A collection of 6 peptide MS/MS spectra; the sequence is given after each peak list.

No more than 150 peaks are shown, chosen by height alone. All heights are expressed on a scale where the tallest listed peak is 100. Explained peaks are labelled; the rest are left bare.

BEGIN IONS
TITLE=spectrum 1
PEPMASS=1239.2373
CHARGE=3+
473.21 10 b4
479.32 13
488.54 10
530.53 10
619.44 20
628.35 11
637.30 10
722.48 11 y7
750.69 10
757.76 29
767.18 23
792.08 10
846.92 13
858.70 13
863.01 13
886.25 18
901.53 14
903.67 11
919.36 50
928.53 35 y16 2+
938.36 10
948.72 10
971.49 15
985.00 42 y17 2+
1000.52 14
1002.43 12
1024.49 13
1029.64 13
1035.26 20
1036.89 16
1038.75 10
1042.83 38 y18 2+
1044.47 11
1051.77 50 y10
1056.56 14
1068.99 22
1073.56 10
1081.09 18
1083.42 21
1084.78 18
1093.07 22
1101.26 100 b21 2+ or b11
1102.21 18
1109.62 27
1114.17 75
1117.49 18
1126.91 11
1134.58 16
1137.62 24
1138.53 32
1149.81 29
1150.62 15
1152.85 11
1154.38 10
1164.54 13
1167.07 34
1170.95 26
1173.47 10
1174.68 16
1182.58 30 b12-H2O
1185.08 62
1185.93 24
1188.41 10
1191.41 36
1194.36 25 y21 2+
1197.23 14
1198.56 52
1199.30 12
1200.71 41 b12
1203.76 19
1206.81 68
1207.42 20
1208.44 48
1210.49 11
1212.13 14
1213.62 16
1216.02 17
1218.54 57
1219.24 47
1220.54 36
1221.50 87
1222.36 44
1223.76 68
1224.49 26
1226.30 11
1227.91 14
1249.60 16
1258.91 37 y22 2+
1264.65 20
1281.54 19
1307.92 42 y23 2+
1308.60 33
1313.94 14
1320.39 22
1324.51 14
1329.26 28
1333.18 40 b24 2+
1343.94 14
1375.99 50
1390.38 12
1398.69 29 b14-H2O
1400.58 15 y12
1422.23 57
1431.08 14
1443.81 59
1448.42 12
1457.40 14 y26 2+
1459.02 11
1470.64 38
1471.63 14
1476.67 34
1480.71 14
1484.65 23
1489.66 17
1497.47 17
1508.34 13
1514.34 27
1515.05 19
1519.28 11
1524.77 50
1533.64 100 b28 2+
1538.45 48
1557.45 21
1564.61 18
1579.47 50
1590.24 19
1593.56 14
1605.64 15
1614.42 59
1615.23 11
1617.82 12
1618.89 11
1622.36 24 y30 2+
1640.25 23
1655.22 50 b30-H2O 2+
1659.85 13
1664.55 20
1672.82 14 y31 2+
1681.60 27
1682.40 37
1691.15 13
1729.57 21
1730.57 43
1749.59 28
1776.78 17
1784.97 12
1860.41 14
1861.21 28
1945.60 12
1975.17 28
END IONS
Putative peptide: AWNTDGGTANIVESDTDINNINYWSNQAYVAGNK (0.90)
Molecular formula: C160H235N45O58 | Calculated monoisotopic mass: 3714.6823 Da | Neutral mass: 3714.690 Da

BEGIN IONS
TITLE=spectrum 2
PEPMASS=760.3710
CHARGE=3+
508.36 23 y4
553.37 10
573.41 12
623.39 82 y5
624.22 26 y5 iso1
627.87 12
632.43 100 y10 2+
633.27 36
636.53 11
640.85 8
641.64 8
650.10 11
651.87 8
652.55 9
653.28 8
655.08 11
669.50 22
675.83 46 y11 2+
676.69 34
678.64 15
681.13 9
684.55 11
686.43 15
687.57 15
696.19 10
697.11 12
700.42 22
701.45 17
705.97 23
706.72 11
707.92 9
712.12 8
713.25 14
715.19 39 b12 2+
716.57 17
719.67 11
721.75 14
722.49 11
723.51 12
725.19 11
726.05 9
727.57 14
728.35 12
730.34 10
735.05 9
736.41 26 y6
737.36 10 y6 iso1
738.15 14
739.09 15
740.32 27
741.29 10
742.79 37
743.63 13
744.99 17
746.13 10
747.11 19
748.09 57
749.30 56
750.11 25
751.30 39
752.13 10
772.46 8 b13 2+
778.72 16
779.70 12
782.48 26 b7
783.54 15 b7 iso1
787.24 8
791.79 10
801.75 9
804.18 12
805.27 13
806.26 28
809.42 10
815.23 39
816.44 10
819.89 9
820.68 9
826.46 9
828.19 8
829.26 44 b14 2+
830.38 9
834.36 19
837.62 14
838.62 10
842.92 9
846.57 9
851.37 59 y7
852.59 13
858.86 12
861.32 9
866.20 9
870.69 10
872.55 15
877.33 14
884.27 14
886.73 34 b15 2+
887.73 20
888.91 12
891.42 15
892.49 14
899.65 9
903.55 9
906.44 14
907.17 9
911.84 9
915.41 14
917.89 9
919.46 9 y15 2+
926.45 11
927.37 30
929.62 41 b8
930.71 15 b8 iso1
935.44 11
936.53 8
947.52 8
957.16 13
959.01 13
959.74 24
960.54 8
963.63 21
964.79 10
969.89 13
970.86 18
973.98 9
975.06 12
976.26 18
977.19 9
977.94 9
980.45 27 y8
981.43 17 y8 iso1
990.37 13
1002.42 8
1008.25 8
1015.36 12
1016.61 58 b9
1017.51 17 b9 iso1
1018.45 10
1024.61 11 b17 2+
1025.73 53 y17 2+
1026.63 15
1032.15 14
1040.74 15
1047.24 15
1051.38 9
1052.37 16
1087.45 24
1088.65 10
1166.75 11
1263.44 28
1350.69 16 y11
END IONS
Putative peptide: TKPDQVIFSPWEDIDFEGR (0.99)
Molecular formula: C104H151N25O33 | Calculated monoisotopic mass: 2278.0906 Da | Neutral mass: 2278.091 Da

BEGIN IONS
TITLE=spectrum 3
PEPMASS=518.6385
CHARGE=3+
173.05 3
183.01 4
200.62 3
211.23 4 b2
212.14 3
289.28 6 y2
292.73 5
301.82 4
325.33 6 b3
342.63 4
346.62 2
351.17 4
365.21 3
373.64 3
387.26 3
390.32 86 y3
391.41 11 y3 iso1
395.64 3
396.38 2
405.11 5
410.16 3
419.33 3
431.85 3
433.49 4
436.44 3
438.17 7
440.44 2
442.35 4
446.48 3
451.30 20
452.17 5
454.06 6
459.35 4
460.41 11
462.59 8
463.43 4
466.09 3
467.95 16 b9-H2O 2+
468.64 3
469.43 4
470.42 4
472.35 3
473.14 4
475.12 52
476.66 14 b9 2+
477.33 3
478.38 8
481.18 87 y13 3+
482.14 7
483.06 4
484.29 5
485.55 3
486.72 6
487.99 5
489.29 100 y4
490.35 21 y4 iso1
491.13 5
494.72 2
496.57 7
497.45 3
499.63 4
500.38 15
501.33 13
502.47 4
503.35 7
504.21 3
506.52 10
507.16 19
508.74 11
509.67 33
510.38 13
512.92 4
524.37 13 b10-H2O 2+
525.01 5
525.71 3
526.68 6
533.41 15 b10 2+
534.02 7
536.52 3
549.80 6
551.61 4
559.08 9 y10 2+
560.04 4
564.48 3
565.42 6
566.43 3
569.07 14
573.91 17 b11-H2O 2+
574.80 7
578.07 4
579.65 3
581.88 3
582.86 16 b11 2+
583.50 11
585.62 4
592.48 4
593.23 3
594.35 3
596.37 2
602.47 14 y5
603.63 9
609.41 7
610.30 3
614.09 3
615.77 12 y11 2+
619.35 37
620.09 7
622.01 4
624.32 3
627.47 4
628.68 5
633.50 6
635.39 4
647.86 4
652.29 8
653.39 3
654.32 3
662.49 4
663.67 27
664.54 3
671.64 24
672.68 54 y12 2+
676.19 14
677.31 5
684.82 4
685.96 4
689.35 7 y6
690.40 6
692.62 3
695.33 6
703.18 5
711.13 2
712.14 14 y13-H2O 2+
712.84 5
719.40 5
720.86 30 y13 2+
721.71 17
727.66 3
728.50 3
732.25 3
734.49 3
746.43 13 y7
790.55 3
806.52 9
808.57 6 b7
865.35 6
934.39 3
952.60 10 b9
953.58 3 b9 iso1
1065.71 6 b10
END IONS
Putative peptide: LPNIKELGSLVTNR (0.99)
Molecular formula: C68H120N20O21 | Calculated monoisotopic mass: 1552.8937 Da | Neutral mass: 1552.894 Da

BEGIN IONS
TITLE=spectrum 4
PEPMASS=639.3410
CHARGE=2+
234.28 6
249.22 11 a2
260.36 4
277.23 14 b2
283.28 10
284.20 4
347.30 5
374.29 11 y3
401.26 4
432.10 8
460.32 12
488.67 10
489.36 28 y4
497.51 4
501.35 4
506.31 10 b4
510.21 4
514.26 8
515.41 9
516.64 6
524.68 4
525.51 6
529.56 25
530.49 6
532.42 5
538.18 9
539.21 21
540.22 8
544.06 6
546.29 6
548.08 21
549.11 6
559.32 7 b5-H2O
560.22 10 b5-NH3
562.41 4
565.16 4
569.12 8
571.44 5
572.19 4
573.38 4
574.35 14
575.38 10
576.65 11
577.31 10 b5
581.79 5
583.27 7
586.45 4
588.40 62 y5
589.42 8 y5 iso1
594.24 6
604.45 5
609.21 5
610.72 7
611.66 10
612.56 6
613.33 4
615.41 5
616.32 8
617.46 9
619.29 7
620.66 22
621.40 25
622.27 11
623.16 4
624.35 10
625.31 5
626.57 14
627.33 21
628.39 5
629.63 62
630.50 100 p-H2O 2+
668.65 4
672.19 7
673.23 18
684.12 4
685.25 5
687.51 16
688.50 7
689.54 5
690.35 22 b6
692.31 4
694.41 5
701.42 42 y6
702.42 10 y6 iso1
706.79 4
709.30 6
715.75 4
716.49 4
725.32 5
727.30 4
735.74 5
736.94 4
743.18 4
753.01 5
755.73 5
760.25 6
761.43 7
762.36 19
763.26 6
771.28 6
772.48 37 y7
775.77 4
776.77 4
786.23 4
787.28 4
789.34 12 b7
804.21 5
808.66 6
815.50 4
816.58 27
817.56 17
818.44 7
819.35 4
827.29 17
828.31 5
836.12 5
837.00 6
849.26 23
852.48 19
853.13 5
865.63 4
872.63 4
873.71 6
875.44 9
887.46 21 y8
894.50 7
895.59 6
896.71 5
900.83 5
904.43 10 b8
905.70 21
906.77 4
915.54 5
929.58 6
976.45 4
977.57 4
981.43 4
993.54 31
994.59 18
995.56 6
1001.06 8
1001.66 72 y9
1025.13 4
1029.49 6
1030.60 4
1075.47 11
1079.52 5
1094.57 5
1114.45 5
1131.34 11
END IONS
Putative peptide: YLNDAIVDNIK (0.99)
Molecular formula: C57H92N14O19 | Calculated monoisotopic mass: 1276.6663 Da | Neutral mass: 1276.667 Da

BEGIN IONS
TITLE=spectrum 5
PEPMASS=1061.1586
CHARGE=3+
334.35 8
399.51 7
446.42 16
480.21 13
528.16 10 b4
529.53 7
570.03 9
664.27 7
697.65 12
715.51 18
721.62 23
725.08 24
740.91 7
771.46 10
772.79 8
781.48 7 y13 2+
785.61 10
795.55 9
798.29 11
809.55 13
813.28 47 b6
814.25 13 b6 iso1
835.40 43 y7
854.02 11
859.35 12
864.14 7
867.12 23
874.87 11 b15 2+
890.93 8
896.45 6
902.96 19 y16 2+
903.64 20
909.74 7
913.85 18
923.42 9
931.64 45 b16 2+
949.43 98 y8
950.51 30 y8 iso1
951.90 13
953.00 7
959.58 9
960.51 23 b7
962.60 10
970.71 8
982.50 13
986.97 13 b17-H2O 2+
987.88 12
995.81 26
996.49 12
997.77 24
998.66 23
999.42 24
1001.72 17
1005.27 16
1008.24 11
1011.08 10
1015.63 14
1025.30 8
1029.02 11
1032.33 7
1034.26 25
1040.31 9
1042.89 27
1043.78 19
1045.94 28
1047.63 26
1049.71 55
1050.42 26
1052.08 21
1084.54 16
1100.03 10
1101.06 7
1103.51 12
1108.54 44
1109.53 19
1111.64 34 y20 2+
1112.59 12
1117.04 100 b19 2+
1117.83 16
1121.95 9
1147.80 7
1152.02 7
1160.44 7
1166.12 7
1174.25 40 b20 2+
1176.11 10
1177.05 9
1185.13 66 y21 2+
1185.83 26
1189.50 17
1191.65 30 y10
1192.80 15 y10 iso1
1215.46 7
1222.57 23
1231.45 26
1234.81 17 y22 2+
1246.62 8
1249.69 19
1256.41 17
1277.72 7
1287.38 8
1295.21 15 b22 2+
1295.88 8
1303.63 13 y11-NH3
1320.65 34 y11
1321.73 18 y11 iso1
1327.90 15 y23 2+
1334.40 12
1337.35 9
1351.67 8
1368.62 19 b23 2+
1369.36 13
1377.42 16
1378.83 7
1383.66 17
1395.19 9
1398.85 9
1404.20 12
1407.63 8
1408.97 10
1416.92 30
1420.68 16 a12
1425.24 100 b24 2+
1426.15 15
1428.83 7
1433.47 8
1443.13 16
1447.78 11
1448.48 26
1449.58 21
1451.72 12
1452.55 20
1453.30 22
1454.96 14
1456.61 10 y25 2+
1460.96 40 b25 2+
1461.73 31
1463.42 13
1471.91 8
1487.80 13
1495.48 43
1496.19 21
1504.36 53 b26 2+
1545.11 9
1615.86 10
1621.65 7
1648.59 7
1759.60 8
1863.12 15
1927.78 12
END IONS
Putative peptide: RNQEWVFSSDQAGDQIEEINNQM[+15.9949]LASR (0.99)
Molecular formula: C132H205N41O49S | Calculated monoisotopic mass: 3180.4531 Da | Neutral mass: 3180.454 Da

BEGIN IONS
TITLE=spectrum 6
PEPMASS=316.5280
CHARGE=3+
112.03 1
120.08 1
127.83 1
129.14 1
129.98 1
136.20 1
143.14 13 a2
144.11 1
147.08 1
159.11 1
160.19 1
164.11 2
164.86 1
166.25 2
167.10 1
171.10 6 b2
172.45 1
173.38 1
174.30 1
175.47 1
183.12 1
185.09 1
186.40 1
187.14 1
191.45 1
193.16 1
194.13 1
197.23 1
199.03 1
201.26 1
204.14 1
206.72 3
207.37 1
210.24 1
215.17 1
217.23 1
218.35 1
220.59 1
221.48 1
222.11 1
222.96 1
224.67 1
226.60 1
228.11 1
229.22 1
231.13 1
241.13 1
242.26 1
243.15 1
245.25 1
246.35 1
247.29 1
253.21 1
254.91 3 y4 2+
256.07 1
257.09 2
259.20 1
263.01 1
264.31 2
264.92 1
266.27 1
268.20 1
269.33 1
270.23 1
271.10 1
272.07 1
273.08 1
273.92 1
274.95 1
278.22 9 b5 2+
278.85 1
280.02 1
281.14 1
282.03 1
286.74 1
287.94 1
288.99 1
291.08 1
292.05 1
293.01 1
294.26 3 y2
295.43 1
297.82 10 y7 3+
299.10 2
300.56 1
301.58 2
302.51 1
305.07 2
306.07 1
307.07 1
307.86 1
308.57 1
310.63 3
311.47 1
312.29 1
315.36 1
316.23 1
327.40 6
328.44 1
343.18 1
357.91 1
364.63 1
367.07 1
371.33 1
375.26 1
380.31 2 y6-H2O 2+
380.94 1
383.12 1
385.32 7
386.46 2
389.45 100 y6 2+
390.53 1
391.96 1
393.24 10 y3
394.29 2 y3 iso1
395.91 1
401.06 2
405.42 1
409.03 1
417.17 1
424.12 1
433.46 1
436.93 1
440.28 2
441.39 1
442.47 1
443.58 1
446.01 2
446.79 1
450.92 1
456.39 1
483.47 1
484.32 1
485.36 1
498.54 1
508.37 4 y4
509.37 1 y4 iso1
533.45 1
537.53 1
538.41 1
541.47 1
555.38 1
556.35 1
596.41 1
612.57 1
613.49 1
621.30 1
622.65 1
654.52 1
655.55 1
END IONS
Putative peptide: GLRLDVKF (0.99)
Molecular formula: C44H74N12O11 | Calculated monoisotopic mass: 946.5600 Da | Neutral mass: 946.562 Da

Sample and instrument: The study covers Bathymodiolus thermophilus and Bathymodiolus azoricus. The enzyme used for digestion was trypsin. MS2 resolution: low (0.5 m/z tolerance).